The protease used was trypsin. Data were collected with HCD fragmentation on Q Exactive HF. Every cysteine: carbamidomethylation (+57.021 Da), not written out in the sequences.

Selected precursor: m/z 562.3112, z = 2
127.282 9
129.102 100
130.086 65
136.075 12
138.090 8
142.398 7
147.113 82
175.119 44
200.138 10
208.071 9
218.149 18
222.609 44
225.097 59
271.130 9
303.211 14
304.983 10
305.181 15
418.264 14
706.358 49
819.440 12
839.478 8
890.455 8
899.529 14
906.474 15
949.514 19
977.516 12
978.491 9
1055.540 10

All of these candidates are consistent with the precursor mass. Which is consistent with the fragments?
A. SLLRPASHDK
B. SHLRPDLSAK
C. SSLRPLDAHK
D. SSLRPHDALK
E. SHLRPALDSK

Final answer: B, SHLRPDLSAK. Matched b and y ions: 2 for A, 10 for B, 2 for C, 2 for D and 4 for E.

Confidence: high
Ion assignments: 147.113 is y1; 218.149 is y2; 305.181 is y3; 418.264 is y4; 899.529 is y8; 225.097 is b2; 706.358 is b6; 819.440 is b7; 906.474 is b8; 977.516 is b9; 129.102 is y1-H2O; 130.086 is y1-NH3; 200.138 is y2-H2O; 949.514 is a9